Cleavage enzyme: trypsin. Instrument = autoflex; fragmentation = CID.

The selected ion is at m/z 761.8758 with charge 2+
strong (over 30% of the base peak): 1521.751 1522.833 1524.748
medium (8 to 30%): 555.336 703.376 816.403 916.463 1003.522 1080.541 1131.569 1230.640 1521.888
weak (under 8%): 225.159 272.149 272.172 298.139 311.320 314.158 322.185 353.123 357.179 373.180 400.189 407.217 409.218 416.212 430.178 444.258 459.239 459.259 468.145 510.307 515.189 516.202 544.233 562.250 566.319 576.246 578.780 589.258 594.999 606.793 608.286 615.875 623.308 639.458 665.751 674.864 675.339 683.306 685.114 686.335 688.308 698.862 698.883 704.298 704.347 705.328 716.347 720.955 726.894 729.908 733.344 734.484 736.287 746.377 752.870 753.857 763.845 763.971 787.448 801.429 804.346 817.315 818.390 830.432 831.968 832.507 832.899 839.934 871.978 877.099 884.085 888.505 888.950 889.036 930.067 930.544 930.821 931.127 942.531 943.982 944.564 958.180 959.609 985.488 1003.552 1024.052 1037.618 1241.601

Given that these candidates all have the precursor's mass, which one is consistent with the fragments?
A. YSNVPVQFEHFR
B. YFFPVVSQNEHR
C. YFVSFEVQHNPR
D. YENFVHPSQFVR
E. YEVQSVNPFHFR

The answer is E. Matched b and y ions stand at 2 for A, 0 for B, 1 for C, 1 for D and 7 for E.

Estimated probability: 99%
Assigned peaks:
y2	322.185
y3	459.239
y5	703.376
y7	916.463
y8	1003.522
y9	1131.569
y10	1230.640
y5-NH3	686.335
y8-H2O	985.488
b5-H2O	589.258
precursor-H2O 2+	752.870